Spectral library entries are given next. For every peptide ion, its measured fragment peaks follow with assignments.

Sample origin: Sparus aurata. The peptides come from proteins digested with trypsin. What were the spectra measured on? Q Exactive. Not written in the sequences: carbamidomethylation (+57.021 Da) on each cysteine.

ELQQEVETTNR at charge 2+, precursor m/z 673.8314
101.071,71 immonium Q
102.055,8 a1
129.066,19
129.102,56
146.092,9
175.119,23 y1
197.128,30
215.139,48 a2
225.123,36 b2-H2O
239.114,9
240.098,31 internal QE-H2O
242.150,13 internal LQ
243.134,11 b2
257.124,15 internal QQ
258.108,17 internal QE
352.113,11
353.182,38 b3-H2O
369.140,23
370.208,9 internal LQQ
371.192,9 b3
390.209,22 y3
481.239,11 b4-H2O
491.257,50 y4
535.250,11
543.762,24 y9-H2O²⁺
544.263,24 y9-H2O²⁺+i
602.292,12 y5-H2O
610.282,13 b5-H2O
616.318,11
616.819,12
620.299,100 y5
646.367,15
719.367,82 y6
848.411,66 y7
958.455,9 y8-H2O
959.445,21 y8-NH3
976.469,55 y8
1087.498,9 y9-NH3
1103.529,13
1104.530,31 y9
ID confidence: confident, 99%

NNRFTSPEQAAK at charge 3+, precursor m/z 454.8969
101.071,20 immonium Q
102.055,17 immonium E
110.072,25
120.081,60 immonium F
129.102,78 y1-H2O
130.086,37 y1-NH3
143.118,13
147.113,60 y1
167.081,13
171.076,16
173.128,27
195.076,18
199.107,14 internal PE-CO
201.123,21 y2-NH3
218.150,20 y2
227.102,24 internal PE
258.145,14
259.074,23
289.187,22 y3
322.174,63 y6²⁺
355.160,37 internal PEQ
368.167,12 b3-NH3
385.194,23 b3
399.234,13 y4-H2O
400.218,20 y4-NH3
417.245,25 y4
426.198,21 internal PEQA
445.226,16
497.236,15 internal PEQAA
528.278,14 y5-H2O
532.258,13 b4
533.295,21
546.289,27 y5
615.298,22 b5-H2O
632.364,17
633.309,13 b5
643.340,100 y6
692.349,16 a6
720.341,25 b6
730.375,18 y7
ID confidence: confident, 99%

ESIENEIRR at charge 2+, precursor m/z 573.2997
84.045,14 immonium E-H2O
84.081,12
86.097,100 immonium L/I
101.071,13
102.055,18 a1
110.071,6
112.087,12 immonium R-NH3
129.065,5
129.102,15
130.086,7
131.117,18
133.042,15
147.076,5
147.112,17
171.076,6
173.128,9 internal SI-CO
175.118,43 y1
189.086,6 a2
199.070,11 b2-H2O
201.122,6 internal SI
217.081,13 b2
225.122,7
242.149,11
244.091,6 internal EN
312.153,9 b3-H2O
344.197,22 y5²⁺
361.242,9
427.275,6 y3-NH3
444.302,5 y3
465.260,7 y7²⁺
507.265,6
508.776,22 y8²⁺
564.291,57 precursor-H2O²⁺
670.359,12 y5-NH3
687.384,6 y5
799.402,15 y6-NH3
809.368,10
905.449,15
971.475,7 b8
989.484,5
ID confidence: confident, 99%